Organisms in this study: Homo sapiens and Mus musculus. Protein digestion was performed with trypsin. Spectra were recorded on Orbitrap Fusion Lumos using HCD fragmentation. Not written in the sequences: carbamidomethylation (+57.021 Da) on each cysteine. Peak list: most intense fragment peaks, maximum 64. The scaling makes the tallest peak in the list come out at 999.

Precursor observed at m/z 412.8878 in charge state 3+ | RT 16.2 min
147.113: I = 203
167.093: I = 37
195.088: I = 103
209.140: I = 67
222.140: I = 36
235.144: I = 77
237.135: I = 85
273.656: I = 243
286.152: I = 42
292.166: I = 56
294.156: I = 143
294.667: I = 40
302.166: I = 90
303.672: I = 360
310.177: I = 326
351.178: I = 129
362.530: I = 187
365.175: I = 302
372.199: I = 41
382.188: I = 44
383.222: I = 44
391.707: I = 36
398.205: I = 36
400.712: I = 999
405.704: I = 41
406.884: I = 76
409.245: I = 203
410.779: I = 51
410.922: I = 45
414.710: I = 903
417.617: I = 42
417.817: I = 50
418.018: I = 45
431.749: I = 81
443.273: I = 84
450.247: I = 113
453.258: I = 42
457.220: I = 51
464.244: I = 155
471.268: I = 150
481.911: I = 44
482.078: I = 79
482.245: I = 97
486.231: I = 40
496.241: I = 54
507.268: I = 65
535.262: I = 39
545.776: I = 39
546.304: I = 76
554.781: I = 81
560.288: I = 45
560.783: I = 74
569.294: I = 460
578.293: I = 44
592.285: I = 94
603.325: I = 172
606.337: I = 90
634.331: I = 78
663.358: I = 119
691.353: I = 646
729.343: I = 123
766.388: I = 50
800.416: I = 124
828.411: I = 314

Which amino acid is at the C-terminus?
The residue is lysine (K).

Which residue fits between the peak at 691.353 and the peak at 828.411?
Gap: 137.058 | Match: histidine (H) | Residue mass: 137.059

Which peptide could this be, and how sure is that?
1. VGRGTYGHVYK | near certain

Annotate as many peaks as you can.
[(414.710, "b8²⁺"), (691.353, "b7"), (569.294, "y10²⁺"), (310.177, "y2"), (828.411, "b8"), (273.656, "y4²⁺"), (147.113, "y1"), (409.245, "y3"), (603.325, "y5"), (464.244, "b9²⁺"), (471.268, "b5"), (294.156, "int. GHV"), (800.416, "a8"), (663.358, "a7"), (195.088, "int. GH"), (302.166, "y5²⁺"), (606.337, "a6"), (237.135, "int. HV"), (443.273, "a5"), (634.331, "b6"), (546.304, "y4"), (406.884, "precursor-H2O³⁺"), (560.783, "y10-NH3²⁺"), (209.140, "int. HV-CO"), (292.166, "y2-H2O"), (457.220, "int. YGHV"), (766.388, "y6"), (560.288, "y10-H2O²⁺"), (453.258, "b5-H2O"), (405.704, "b8-H2O²⁺"), (372.199, "int. GRGT"), (545.776, "b10²⁺"), (167.093, "int. GH-CO")]

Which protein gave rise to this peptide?
Cyclin-dependent kinase 8 (CDK8, P49336, Homo sapiens), residues 27 to 37 (other genes whose proteins hold it: 3).

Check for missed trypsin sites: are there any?
Number missed: 1, directly after R3.

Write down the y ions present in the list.
y1, y2, y3, y4, y5, y6 and y10.

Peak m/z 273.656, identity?
At m/z 273.656 the ion is y4²⁺, which denotes the last 4 residues (HVYK), charge 2+.